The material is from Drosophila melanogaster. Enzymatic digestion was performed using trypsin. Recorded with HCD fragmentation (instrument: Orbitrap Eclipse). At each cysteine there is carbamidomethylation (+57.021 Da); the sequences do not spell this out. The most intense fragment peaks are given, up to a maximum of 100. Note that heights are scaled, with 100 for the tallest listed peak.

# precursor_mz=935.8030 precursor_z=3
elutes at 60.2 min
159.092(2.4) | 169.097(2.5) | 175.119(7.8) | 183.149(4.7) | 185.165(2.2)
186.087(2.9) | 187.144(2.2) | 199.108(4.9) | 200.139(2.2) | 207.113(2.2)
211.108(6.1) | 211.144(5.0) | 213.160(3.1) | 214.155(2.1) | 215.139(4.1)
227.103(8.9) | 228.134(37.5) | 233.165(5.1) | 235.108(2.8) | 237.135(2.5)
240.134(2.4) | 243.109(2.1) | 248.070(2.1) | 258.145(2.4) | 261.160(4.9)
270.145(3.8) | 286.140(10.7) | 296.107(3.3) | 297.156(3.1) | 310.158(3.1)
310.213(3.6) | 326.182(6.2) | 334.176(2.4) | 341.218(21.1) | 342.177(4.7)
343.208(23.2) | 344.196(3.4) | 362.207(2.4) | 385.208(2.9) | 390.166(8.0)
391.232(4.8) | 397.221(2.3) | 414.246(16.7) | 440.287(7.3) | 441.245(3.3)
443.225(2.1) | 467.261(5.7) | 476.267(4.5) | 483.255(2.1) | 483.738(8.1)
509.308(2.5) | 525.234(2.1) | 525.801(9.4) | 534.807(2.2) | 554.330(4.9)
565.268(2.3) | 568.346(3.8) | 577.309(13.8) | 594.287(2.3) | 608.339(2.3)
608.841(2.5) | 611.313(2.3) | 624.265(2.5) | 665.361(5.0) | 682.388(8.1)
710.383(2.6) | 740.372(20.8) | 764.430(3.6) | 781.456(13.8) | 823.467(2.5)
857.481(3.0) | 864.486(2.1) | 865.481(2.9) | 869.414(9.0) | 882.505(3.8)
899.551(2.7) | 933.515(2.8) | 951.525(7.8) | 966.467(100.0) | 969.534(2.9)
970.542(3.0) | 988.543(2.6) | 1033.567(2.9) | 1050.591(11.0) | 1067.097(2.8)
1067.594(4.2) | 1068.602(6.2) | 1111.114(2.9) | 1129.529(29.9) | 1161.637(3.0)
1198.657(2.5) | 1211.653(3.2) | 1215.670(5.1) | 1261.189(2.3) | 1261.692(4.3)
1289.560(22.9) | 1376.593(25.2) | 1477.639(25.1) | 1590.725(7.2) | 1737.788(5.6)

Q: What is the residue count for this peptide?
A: The peptide is 24 residues long.

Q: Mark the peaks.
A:
175.119  y1 +R
343.208  y3 +PA
414.246  y4 +A
577.309  y5 +Y
740.372  y6 +Y
869.414  y7 +E
966.467  y8 +P
483.738  y8 2+
1129.529  y9 +Y
565.268  y9 2+
1289.560  y10 +C
1376.593  y11 +S
1477.639  y12 +T
1590.725  y13 +L
1737.788  y14 +F
228.134  b2 +VQ
341.218  b3 +I
440.287  b4 +V
568.346  b5 +Q
682.388  b6 +N
781.456  b7 +V
882.505  b8 +T
969.534  b9 +S
1068.602  b10 +V
1215.670  b11 +F
326.182  y3-NH3
397.221  y4-NH3
211.108  b2-NH3
665.361  b6-NH3
764.430  b7-NH3
864.486  b8-H2O
865.481  b8-NH3
951.525  b9-H2O
1050.591  b10-H2O
200.139  a2
169.097  internal AP
185.165  internal IV-CO
187.144  internal LT-CO
199.108  internal PE-CO
207.113  internal YA-CO
213.160  internal IV
215.139  internal LT
227.103  internal PE
233.165  internal FL-CO
235.108  internal YA
240.134  internal APA
243.109  internal QN
248.070  internal SC
261.160  internal FL
334.176  internal SVF
342.177  internal VQN
344.196  internal FLT-H2O
362.207  internal FLT
390.166  internal YPE
441.245  internal VQNV
443.225  internal QNVT
624.265  internal PEYYA
970.542  b9 isotope

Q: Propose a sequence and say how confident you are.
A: {"VQIVQNVTSVFLTSCYPEYYAPAR": "99%"}

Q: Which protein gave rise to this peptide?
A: Proteasome-associated protein ECM29 homolog (CG8858, Q9V677), residues 476 to 499.

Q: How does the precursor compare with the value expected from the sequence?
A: Error in ppm: +1.0 (calculated m/z 935.8021).